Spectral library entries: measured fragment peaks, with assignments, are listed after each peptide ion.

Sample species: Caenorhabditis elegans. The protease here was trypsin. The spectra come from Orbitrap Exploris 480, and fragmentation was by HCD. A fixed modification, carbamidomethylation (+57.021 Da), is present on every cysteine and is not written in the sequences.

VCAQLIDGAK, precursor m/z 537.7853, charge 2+
<120.080, 15>
<127.985, 10>
<128.674, 11>
<129.102, 64> "y(1)-H2O+"
<130.086, 40> "y(1)-NH3+"
<133.042, 101> "imm(C(cam))"
<136.075, 14>
<140.584, 11>
<141.065, 37>
<141.101, 21>
<143.117, 128>
<143.130, 15>
<147.112, 103> "y(1)+"
<147.553, 11>
<156.226, 12>
<159.057, 12>
<169.097, 105>
<172.107, 12> "int(AQ-CO)"
<173.128, 10>
<175.118, 20>
<180.521, 10>
<183.076, 16>
<187.052, 24>
<195.113, 19>
<200.103, 80> "int(AQ)"
<204.079, 167> "int(CA-CO)"
<215.046, 13>
<218.150, 22> "y(2)+"
<226.053, 24>
<232.074, 117> "int(CA)"
<232.110, 209> "a(2)+"
<240.133, 148>
<242.150, 18> "int(QL)"
<243.078, 211>
<249.099, 18>
<258.108, 12>
<260.105, 459> "b(2)+"
<262.106, 23>
<275.170, 260> "y(3)+"
<284.125, 11>
<298.958, 11>
<313.186, 102> "int(AQL)"
<322.185, 27>
<331.142, 62> "b(3)+"
<342.201, 12> "int(LID)"
<343.106, 14>
<348.169, 29>
<355.234, 16> "int(QLI)"
<357.176, 18> "int(IDGA)"
<360.131, 114> "int(CAQ)"
<390.196, 249> "y(4)+"
<426.270, 21> "int(AQLI)"
<442.258, 10>
<445.217, 12>
<459.199, 25> "b(4)+"
<470.254, 17>
<470.724, 11>
<471.234, 11>
<473.215, 62> "int(CAQL)"
<473.699, 12>
<479.242, 45> "y(9)-H2O++"
<479.738, 81> "y(9)-NH3++"
<488.247, 150> "y(9)++"
<503.281, 219> "y(5)+"
<510.254, 15>
<523.292, 13>
<523.805, 88>
<529.760, 13>
<541.294, 22>
<556.271, 29>
<557.266, 20>
<572.285, 21> "b(5)+"
<598.327, 19>
<608.289, 11>
<616.362, 307> "y(6)+"
<669.358, 14>
<701.328, 15>
<726.414, 53> "y(7)-H2O+"
<727.397, 148> "y(7)-NH3+"
<744.421, 281> "y(7)+"
<780.425, 35>
<781.418, 14>
<797.446, 24> "y(8)-H2O+"
<815.457, 999> "y(8)+"
<829.383, 17>
<958.471, 21>
<959.460, 14>
<975.486, 301> "y(9)+"
<977.480, 75>
How sure: 99%